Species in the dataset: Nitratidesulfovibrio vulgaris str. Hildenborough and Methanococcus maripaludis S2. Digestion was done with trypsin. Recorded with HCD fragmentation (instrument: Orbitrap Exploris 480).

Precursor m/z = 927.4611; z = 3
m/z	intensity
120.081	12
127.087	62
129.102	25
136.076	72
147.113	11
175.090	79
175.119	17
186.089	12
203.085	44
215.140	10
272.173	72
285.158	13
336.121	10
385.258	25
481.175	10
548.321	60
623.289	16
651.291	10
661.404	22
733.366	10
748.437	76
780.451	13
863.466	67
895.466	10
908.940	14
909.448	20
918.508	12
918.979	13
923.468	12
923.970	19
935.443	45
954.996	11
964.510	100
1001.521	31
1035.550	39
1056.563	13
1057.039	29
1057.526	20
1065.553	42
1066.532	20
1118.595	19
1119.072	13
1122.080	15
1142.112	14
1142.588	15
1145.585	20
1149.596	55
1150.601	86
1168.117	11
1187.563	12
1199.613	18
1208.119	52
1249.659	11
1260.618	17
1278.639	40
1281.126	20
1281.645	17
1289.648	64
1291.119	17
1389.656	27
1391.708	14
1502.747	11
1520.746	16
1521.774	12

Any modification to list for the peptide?
Yes: deamidation on N11.

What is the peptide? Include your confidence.
AMYDGIQRPLN[Deamidated]EIENATDSIYIPR
Confidence: 0.98

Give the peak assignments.
ion	m/z
immonium Y	136.076
a2	175.090
y1	175.119
internal NA	186.089
b2	203.085
y2	272.173
internal YDG	336.121
y3	385.258
b4	481.175
y4	548.321
a6	623.289
b6	651.291
y5	661.404
y6	748.437
y7	863.466
b16^2	908.940
b16^2 iso1	909.448
y16^2	923.468
y16^2 iso1	923.970
b8	935.443
y8	964.510
y17^2	1001.521
y9	1035.550
y18-NH3^2	1057.039
y18^2	1065.553
y19^2	1122.080
b10	1145.585
y10	1149.596
y20^2	1150.601
y21-NH3^2	1199.613
y21^2	1208.119
b11	1260.618
y11	1278.639
y22-NH3^2	1281.126
y22^2	1289.648
b12	1389.656
y12	1391.708
b13	1502.747
y13	1520.746

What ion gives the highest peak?
Peak m/z 964.510 -> y8: the last 8 residues (TDSIYIPR), charge 1+.

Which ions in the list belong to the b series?
b2, b4, b6, b8, b10, b11, b12, b13 and b16.

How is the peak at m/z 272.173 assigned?
The ion observed at m/z 272.173 is y2. It represents the last 2 residues (PR), charge 1+.